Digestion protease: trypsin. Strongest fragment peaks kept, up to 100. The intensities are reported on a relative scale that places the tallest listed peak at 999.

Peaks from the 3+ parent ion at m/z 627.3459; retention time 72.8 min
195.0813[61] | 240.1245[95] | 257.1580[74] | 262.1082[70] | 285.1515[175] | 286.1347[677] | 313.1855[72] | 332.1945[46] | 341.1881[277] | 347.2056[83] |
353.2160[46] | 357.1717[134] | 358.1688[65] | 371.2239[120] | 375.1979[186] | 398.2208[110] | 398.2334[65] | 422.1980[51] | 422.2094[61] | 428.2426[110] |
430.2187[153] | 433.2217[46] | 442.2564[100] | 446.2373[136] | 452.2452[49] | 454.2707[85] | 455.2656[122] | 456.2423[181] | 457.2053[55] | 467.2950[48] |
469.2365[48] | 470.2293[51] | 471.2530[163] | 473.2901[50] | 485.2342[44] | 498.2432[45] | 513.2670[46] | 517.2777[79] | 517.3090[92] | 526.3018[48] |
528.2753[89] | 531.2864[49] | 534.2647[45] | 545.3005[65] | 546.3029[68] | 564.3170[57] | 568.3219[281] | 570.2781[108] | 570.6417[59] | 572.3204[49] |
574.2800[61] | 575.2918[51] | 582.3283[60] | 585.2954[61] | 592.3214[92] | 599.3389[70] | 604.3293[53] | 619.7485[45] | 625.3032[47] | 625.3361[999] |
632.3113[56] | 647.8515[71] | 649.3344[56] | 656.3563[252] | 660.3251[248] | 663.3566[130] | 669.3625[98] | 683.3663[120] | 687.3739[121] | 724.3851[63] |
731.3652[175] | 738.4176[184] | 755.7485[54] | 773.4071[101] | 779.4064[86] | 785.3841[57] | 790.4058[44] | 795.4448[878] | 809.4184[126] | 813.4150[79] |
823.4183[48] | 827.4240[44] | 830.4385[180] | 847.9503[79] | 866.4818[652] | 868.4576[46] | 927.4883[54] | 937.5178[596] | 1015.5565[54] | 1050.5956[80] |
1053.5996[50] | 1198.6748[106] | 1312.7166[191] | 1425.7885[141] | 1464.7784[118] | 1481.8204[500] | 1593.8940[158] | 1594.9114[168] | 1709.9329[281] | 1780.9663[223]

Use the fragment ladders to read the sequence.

Precursor at m/z 627.3459 and 3+, hence neutral mass 1879.016 Da.

y ions read from the C-terminal end; the starting point is water plus a proton (19.018):
y(n) 341.1881: +322.1703 = a gap, left open
y(n) 454.2707: +113.0826 = L/I
y(n) 568.3219: +114.0512 = N
y(n) 625.3361: +57.0142 = G
y(n) 738.4176: +113.0815 = L/I
y(n) 795.4448: +57.0272 = G
y(n) 866.4818: +71.0370 = A
y(n) 937.5178: +71.0360 = A
y(n) 1050.5956: +113.0778 = L/I
y(n) 1481.8204: +431.2248 = a gap, left open
y(n) 1594.9114: +113.0910 = L/I
y(n) 1709.9329: +115.0215 = D
y(n) 1780.9663: +71.0334 = A
Difference between MH+ and the last y ion: 99.06 = V

b-ion series, N-terminus onward, starting at 1.007 (a proton):
b(n) 286.1347: +285.1274 = perhaps E + R (order unknown)
b(n) 456.2423: +170.1076 = perhaps A + V, or G + L/I (order unknown)
b(n) 683.3663: +227.1240 = perhaps A + R, or L/I + N, or Q + V (order unknown)
b(n) 830.4385: +147.0722 = F
b(n) 1312.7166: +482.2781 = a gap, left open

Given the precursor mass, the b ion at 456.2423 and the y ion at 1481.8204 break bonds that are 57.03 apart: G

That gives VADLG{227.1240}FLAAGLGNL{322.1703}; these steps do not settle the rest. Leu and Ile weigh the same, so both are written L.

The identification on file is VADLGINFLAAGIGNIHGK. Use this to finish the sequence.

227.1240: IN, 227.127 by calculation
322.1703: HGK, 322.175 by calculation
Whole peptide: calculated 1879.032 Da, measured 1879.016.

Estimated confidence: near certain, 99%
Assigned peaks:
286.1347 b3+
313.1855 LAAG internal
332.1945 FLA internal
341.1881 y3+
398.2334 y8++
446.2373 NFLA internal
454.2707 y4+
456.2423 b5+
568.3219 y5+
599.3389 y12++
625.3361 y6+
647.8515 y13-NH3++
656.3563 y13++
683.3663 b7+
738.4176 y7+
795.4448 y8+
813.4150 b8-NH3+
830.4385 b8+
866.4818 y9+
937.5178 y10+
1050.5956 y11+
1312.7166 b14+
1464.7784 y15-NH3+
1481.8204 y15+
1594.9114 y16+
1709.9329 y17+
1780.9663 y18+